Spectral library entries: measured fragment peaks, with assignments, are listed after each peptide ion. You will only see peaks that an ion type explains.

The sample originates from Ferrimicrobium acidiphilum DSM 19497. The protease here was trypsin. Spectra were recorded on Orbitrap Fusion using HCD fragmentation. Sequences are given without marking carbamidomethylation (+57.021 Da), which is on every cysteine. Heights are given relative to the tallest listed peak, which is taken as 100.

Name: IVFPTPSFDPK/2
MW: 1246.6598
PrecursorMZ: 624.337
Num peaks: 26
120.081 11 Imm-F
129.102 3 y1-H2O
147.113 2 y1
185.165 38 a2
199.108 5 PT internal
213.160 52 b2
217.135 2 FP-CO internal
226.156 3 y2-H2O
244.166 46 y2
245.128 3 FP internal
346.176 5 FPT internal
360.230 7 b3
387.195 3 y7-H2O(2+)
435.718 2 y8-H2O(2+)
444.728 15 y8(2+)
447.189 15 PSFD internal
509.258 3 y9-H2O(2+)
518.263 24 y9(2+)
645.290 18 PTPSFD internal
690.348 33 y6
791.395 10 y7
870.435 7 y8-H2O
888.448 100 y8
1017.510 2 y9-H2O
1035.516 51 y9
1134.588 3 y10
How sure: secure, 99%